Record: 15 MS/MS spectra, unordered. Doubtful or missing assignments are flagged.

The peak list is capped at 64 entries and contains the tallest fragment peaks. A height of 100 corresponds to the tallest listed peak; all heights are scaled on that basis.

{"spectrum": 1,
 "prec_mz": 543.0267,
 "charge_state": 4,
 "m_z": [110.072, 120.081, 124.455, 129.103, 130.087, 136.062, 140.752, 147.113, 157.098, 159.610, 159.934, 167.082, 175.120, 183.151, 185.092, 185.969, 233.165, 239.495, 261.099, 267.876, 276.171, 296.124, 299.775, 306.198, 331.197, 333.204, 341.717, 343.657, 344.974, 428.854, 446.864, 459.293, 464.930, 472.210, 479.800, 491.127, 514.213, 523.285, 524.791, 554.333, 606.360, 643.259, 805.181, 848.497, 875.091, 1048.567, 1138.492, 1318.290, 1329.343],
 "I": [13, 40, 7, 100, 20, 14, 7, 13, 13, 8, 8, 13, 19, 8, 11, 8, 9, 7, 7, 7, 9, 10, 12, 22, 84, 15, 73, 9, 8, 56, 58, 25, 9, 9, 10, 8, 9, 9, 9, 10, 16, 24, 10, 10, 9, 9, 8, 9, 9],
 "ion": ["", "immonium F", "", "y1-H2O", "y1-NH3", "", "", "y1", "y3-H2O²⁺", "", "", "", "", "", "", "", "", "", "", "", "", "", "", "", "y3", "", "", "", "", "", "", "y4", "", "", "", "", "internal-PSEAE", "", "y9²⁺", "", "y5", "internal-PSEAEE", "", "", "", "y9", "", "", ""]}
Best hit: KVS(ph)KDVAPSEAEEIFKPSK 50% / KVSKDVAPS(ph)EAEEIFKPSK 35%
Positional isomers that this scan does not fully resolve.

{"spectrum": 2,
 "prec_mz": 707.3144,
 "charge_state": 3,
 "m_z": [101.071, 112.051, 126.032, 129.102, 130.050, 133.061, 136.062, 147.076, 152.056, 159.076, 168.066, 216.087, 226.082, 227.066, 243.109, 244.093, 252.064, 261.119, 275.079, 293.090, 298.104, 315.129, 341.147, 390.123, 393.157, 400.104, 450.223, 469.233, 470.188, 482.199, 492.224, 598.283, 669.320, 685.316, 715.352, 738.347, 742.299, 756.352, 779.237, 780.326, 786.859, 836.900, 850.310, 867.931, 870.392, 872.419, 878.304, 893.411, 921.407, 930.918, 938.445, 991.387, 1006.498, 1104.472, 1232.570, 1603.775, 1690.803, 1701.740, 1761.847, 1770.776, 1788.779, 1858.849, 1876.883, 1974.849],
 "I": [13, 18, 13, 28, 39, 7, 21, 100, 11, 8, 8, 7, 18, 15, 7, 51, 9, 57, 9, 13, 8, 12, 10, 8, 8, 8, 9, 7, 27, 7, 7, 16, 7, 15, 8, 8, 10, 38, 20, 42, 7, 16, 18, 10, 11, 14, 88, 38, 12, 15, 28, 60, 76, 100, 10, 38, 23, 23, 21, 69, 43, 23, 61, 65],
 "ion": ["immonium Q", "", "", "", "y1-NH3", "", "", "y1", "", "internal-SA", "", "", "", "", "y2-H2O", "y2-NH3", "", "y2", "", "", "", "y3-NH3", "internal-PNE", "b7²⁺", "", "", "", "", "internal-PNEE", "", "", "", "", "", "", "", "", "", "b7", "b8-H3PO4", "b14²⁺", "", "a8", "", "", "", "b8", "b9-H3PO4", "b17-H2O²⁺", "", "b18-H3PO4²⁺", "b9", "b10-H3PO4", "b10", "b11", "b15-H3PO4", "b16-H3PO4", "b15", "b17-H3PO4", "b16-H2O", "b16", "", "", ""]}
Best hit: S(ph)SGSHDQVIIKPNEESANQ 60% / SS(ph)GSHDQVIIKPNEESANQ 20% / SSGS(ph)HDQVIIKPNEESANQ 15%
Positional isomers that this scan does not fully resolve.

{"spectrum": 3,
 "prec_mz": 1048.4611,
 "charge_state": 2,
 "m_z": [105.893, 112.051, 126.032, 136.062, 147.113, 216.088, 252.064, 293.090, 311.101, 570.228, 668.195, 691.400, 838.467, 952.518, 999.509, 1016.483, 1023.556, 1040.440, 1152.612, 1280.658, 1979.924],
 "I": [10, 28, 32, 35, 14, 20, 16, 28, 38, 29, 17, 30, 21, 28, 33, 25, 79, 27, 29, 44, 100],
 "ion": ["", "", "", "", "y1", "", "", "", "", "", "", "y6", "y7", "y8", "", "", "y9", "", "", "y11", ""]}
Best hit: QQS(ph)FNMEQANFTTQTLK 90%

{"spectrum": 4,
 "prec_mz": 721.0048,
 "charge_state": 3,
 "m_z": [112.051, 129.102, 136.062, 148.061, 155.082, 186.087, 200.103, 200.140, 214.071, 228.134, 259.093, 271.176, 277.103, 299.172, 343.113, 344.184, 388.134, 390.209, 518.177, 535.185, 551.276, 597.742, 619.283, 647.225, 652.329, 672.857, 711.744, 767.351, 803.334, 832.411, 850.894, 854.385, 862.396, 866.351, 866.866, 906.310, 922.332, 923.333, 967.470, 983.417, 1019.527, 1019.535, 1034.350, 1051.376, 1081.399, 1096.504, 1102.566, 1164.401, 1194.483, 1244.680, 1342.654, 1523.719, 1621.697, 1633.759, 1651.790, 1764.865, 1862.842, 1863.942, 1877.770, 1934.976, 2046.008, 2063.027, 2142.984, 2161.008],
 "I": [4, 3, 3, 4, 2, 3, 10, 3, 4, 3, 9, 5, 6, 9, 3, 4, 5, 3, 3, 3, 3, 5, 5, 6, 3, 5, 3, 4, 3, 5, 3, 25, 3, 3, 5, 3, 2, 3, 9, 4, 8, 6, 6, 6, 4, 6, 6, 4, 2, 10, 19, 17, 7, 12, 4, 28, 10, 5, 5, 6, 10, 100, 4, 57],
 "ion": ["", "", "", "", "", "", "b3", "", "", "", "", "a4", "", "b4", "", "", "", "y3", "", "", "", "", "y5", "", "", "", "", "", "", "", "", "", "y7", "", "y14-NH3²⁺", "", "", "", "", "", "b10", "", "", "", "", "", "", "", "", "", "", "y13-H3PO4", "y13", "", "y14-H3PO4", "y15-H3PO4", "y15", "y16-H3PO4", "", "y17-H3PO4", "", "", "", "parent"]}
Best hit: GAAVLQHNLDS(ph)IDKNDNTR 99%

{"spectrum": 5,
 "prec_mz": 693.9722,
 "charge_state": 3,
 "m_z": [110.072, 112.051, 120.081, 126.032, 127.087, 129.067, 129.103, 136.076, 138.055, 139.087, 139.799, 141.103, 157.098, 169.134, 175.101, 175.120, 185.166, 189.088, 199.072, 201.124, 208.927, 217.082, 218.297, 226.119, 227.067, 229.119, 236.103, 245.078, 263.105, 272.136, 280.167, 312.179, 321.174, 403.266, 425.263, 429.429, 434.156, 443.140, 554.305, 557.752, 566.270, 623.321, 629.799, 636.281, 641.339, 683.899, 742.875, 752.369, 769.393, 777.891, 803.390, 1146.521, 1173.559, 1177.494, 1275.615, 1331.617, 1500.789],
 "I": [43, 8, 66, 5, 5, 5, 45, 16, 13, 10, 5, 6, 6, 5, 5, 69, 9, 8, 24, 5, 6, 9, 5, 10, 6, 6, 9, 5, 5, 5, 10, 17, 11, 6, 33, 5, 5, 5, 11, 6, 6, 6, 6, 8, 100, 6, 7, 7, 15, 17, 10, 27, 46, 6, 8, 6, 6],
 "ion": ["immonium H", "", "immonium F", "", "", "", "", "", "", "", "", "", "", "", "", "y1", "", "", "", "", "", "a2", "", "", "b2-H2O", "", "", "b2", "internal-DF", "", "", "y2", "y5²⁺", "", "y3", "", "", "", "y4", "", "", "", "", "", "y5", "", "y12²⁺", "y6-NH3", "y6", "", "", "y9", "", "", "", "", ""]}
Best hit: EDPSS(ph)PIKDDFQSELHR 75% / EDPS(ph)SPIKDDFQSELHR 25%
Positional isomers that this scan does not fully resolve.

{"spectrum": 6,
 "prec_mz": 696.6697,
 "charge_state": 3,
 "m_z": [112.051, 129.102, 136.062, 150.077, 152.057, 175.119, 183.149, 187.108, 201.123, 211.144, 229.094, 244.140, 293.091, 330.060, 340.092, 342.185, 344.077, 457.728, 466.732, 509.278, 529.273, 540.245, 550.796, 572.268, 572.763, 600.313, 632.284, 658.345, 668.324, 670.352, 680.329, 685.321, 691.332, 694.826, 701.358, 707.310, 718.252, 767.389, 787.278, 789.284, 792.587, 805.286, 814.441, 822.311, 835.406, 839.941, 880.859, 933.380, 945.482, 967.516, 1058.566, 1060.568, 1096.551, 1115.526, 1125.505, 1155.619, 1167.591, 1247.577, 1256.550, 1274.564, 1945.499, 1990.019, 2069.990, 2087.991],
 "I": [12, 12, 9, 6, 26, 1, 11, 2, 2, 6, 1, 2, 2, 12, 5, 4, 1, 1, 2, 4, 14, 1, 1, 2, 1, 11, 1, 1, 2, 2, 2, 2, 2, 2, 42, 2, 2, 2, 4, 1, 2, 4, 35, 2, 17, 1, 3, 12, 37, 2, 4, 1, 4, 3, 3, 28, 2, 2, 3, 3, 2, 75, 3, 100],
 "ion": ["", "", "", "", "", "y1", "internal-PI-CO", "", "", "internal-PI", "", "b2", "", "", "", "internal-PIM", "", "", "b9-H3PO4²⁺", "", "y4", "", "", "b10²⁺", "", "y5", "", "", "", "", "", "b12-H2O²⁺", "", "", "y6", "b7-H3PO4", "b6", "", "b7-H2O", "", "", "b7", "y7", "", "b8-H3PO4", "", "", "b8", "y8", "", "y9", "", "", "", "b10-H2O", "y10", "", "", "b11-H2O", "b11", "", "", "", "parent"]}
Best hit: RSS(ph)YSGSKPIMITAPQER 60% / RSSYS(ph)GSKPIMITAPQER 35%
Positional isomers that this scan does not fully resolve.

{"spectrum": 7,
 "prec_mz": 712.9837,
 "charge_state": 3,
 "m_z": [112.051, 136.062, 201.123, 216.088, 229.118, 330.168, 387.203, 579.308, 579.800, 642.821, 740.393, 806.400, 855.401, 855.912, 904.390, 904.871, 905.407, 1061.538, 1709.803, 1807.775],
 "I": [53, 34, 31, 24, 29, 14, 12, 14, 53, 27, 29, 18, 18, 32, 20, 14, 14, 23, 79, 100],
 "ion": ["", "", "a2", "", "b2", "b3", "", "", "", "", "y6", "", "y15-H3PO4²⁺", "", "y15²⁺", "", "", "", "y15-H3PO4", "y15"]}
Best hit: DLTPGPPS(ph)TRNT(ph)PLPEER 35% / DLTPGPPST(ph)RNT(ph)PLPEER 15% / DLTPGPPS(ph)T(ph)RNTPLPEER 5%
Positional isomers that this scan does not fully resolve.

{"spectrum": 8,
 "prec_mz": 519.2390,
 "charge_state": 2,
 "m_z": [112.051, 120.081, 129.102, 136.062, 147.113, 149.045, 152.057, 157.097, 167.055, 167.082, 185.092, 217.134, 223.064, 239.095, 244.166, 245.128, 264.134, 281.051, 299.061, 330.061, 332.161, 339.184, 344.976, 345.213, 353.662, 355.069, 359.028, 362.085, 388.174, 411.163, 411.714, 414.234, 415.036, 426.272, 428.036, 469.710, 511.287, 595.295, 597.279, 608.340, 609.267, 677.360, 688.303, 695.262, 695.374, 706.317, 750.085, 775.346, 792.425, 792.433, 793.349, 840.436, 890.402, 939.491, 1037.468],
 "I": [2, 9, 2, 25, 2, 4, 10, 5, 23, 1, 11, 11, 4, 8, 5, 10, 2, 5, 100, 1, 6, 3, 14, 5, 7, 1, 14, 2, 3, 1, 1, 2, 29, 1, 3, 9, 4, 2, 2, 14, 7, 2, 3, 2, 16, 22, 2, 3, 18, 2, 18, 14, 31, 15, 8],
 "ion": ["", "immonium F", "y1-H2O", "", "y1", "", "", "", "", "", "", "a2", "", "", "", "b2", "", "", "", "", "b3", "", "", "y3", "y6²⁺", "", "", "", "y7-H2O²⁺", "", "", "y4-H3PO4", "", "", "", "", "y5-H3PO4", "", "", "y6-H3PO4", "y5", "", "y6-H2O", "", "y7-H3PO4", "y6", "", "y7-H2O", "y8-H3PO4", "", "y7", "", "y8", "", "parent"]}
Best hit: FPSPPS(ph)PTK 98%

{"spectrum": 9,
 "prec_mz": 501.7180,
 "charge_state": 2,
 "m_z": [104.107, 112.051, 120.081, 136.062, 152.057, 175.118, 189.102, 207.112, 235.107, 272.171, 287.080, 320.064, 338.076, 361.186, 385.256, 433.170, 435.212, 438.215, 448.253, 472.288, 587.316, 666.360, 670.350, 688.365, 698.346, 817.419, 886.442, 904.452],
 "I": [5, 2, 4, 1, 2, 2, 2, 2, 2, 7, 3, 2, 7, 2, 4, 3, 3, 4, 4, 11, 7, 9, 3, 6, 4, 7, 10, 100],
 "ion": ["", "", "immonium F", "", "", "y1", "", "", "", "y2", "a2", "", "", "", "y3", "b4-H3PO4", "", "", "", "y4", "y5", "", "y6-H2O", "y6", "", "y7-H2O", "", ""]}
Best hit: S(ph)FTDSLPR 60% / SFT(ph)DSLPR 40%
Positional isomers that this scan does not fully resolve.

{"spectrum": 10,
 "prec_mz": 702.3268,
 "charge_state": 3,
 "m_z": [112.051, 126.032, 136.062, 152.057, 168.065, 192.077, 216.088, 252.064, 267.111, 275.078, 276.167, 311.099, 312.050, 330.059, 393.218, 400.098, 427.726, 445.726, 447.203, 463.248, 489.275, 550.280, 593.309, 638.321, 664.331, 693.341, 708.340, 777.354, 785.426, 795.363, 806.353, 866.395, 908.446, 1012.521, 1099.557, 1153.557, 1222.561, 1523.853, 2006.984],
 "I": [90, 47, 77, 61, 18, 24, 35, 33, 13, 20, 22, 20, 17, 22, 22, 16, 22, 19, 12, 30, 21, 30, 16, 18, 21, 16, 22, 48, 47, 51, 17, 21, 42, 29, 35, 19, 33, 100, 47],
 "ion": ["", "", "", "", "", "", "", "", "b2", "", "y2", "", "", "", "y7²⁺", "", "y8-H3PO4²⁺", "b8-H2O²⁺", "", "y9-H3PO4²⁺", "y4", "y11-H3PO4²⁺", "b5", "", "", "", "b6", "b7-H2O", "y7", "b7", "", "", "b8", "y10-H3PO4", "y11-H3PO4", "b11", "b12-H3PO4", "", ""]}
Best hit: HELVNDSLSSAS(ph)PAQNVTR 98%

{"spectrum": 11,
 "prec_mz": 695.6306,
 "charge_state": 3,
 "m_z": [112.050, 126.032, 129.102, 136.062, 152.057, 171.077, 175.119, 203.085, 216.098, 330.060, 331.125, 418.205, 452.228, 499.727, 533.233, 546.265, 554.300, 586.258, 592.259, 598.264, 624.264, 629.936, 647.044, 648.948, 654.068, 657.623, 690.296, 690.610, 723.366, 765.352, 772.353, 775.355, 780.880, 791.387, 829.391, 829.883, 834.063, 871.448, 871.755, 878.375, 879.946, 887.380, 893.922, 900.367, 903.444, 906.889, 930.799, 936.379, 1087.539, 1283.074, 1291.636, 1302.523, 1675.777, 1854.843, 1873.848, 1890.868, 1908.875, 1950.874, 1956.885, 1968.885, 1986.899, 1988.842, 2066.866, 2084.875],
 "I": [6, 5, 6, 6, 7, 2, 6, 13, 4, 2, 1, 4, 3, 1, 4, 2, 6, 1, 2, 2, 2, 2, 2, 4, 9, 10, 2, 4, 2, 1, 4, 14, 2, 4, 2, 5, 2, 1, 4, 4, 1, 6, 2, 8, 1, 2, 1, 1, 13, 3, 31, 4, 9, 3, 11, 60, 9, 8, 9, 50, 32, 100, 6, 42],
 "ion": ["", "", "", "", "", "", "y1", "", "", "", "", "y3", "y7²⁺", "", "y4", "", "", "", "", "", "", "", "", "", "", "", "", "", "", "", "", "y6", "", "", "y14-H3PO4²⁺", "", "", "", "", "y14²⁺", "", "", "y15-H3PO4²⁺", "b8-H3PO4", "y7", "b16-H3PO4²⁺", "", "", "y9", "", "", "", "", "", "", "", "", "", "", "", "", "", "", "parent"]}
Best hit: (ac)-GTEEERSS(ph)PSKEIDQDR 75% / (ac)-GTEEERS(ph)SPSKEIDQDR 10%
Positional isomers that this scan does not fully resolve.

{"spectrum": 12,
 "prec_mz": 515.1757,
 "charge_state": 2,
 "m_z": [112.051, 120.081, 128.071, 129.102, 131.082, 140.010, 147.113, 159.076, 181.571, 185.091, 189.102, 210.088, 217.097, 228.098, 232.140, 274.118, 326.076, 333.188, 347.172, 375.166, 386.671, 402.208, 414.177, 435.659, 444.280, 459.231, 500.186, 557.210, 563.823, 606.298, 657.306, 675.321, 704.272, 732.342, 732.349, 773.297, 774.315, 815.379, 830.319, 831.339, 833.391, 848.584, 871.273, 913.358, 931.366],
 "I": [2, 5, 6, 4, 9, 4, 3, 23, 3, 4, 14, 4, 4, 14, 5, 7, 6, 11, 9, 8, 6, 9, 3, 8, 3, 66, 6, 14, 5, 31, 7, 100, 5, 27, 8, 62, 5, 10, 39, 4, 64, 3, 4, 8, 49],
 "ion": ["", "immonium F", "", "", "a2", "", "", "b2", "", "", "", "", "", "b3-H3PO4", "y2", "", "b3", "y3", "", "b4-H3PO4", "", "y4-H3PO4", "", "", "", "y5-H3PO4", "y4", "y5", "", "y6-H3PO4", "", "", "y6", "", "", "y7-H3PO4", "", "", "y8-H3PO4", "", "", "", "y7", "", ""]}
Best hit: TGS(ph)FGS(ph)TGR 95%

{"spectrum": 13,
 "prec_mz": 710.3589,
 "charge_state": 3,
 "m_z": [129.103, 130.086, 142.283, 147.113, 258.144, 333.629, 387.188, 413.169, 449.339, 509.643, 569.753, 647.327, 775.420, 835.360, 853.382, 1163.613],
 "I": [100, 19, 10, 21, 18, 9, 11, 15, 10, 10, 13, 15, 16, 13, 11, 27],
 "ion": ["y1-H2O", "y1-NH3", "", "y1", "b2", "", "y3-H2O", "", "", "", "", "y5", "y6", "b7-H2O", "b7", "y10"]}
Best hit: KES(ph)EVSLLSTSIKEIEEK 75% / KESEVS(ph)LLSTSIKEIEEK 10%
Positional isomers that this scan does not fully resolve.

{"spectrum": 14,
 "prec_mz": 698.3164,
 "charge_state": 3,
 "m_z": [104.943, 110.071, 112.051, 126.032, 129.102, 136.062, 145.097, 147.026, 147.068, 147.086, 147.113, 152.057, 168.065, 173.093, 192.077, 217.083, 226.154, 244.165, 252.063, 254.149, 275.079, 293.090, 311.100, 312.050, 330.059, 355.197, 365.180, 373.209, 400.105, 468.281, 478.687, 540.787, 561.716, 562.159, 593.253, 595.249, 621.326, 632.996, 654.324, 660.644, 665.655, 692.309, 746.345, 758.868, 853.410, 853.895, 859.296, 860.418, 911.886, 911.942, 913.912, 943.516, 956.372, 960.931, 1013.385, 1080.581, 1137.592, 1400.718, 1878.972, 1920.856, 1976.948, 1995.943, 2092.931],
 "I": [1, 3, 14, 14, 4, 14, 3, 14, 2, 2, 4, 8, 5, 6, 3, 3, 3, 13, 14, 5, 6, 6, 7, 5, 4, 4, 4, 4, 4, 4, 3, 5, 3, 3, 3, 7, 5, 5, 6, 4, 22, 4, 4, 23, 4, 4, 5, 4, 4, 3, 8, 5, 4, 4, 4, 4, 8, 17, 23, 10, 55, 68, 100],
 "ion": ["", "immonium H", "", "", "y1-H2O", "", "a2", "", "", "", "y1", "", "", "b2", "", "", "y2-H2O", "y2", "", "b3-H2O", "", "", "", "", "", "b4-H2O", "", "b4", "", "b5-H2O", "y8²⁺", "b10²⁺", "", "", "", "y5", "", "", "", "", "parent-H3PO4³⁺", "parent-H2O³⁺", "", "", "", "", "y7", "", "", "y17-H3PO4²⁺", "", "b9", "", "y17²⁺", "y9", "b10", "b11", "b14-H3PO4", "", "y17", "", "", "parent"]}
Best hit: ATVTIKEEAHGPPS(ph)PSS(ph)PK 80% / ATVTIKEEAHGPPS(ph)PS(ph)SPK 15%
Positional isomers that this scan does not fully resolve.

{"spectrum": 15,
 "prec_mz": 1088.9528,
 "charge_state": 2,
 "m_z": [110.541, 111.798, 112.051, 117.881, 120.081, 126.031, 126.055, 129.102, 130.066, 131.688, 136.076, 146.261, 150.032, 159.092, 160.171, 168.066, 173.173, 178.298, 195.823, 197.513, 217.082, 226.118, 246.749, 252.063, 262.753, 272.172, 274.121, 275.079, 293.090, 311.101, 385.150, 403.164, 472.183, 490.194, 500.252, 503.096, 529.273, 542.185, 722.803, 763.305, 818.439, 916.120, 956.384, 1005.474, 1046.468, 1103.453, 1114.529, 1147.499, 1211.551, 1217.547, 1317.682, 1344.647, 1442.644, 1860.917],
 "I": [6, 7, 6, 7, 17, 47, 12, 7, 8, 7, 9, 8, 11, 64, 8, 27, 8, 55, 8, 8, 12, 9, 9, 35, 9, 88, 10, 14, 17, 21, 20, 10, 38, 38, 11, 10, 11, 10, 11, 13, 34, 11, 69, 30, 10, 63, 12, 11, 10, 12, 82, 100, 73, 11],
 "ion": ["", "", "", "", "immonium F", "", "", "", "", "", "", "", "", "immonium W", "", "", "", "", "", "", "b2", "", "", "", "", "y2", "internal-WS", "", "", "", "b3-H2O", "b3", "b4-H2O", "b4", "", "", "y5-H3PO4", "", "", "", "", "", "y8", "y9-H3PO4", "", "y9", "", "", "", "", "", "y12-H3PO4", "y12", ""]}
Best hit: DTWSMNPELFSNQTSS(ph)PR 80% / DTWSMNPELFSNQTS(ph)SPR 5%
Positional isomers that this scan does not fully resolve.

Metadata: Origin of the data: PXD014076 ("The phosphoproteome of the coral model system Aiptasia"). Sampled organism(s): Exaiptasia diaphana. Urea lysis, FASP trypsin/Lys-C digestion, high pH reversed-phase fractionation, TiO2 phosphopeptide enrichment, nanoLC on C18 with Q Exactive HF (DDA) or Orbitrap Fusion Lumos (DIA). The digesting enzyme was trypsin. Fragment m/z values are singly charged equivalents where a charge could be assigned, and as recorded otherwise.